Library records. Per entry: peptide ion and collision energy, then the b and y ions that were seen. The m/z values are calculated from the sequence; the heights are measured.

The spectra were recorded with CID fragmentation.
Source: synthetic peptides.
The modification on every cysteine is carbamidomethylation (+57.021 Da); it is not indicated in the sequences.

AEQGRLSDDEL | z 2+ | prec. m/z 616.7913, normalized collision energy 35
201.087 50 b2
261.145 37 y2
328.180 37 b6 2+
329.146 62 b3
371.696 25 b7 2+
376.171 37 y3
386.167 50 b4
424.211 37 y7 2+
429.209 62 b8 2+
452.722 50 y8 2+
486.723 125 b9 2+
491.198 87 y4
516.751 362 y9 2+
542.268 387 b5
551.244 849 b10 2+
578.230 162 y5
581.273 999 y10 2+
655.352 175 b6
691.314 75 y6
742.384 200 b7
847.416 37 y7
857.411 125 b8
904.437 150 y8
972.438 137 b9
1032.496 75 y9
1101.481 87 b10

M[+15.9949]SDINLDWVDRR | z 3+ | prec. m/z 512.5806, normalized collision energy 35
166.114 281 y2 2+
235.075 125 b2
331.220 94 y2
350.102 62 b3
366.201 562 y5 2+
423.714 156 y6 2+
446.247 31 y3
463.186 62 b4
480.257 219 y7 2+
537.278 937 y8 2+
593.820 593 y9 2+
651.333 999 y10 2+
690.313 62 b6
694.849 718 y11 2+
805.340 62 b7
1205.514 62 b10

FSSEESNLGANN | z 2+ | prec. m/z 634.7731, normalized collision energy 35
235.108 67 b2
247.104 333 y2
318.141 133 y3
322.140 22 b3
375.162 644 y4
451.182 111 b4
488.246 333 y5
580.225 644 b5
602.289 999 y6
667.257 200 b6
689.321 422 y7
781.300 377 b7
818.364 178 y8
894.384 910 b8
947.406 44 y9
951.405 266 b9
1022.443 333 b10
1034.438 67 y10
1121.471 22 y11
1136.485 266 b11

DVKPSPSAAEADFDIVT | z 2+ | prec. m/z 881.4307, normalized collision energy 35
343.198 20 b3
440.250 20 b4
527.282 40 b5
594.313 20 y5
658.312 30 b13 2+
709.340 20 y6
711.367 90 b7
715.825 140 b14 2+
772.367 599 b15 2+
774.383 90 y15 2+
780.377 30 y7
782.404 70 b8
821.902 999 b16 2+
823.917 60 y16 2+
853.441 110 b9
909.420 20 y8
980.457 30 y9
982.484 100 b10
1051.494 10 y10
1053.521 100 b11
1168.548 70 b12
1235.579 30 y12
1315.616 40 b13
1419.664 120 y14
1430.643 50 b14
1543.728 120 b15

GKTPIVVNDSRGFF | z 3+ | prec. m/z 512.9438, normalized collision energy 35
166.086 80 y1
186.124 10 b2
287.171 10 b3
298.692 40 b6 2+
313.155 20 y2
348.226 130 b7 2+
364.672 20 y6 2+
370.176 20 y3
384.224 20 b4
405.248 70 b8 2+
421.693 170 y7 2+
462.761 150 b9 2+
471.227 220 y8 2+
497.308 80 b5
506.277 30 b10 2+
526.277 20 y4
584.328 60 b11 2+
596.377 130 b6
612.838 60 b12 2+
613.309 120 y5
625.830 30 y11 2+
676.354 40 y12 2+
686.373 999 b13 2+
695.445 90 b7
728.336 100 y6
740.401 20 y13 2+
842.379 170 y7
924.515 10 b9
941.448 30 y8

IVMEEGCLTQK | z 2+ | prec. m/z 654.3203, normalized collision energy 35
213.160 140 b2
275.171 40 y2
344.200 50 b3
376.219 280 y3
473.243 130 b4
489.303 130 y4
548.244 949 y9 2+
597.778 120 y10 2+
602.285 260 b5
649.334 30 y5
706.355 539 y6
819.338 80 b7
835.398 460 y7
932.422 290 b8
964.440 460 y8
1033.469 100 b9
1095.481 999 y9
1161.528 120 b10
1194.549 20 y10

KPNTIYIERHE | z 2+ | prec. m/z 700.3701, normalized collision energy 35
226.155 80 b2
277.668 10 b5 2+
285.119 110 y2
340.198 40 b3
342.177 10 y5 2+
415.742 20 b7 2+
423.709 50 y6 2+
441.246 200 b4
480.263 20 b8 2+
530.775 10 y8 2+
554.330 170 b5
558.314 120 b9 2+
570.263 160 y4
587.796 90 y9 2+
626.844 709 b10 2+
636.323 999 y10 2+
683.347 649 y5
717.393 50 b6
830.477 80 b7
846.410 639 y6
959.495 260 y7
1060.542 180 y8
1115.621 120 b9
1174.585 190 y9
1271.638 160 y10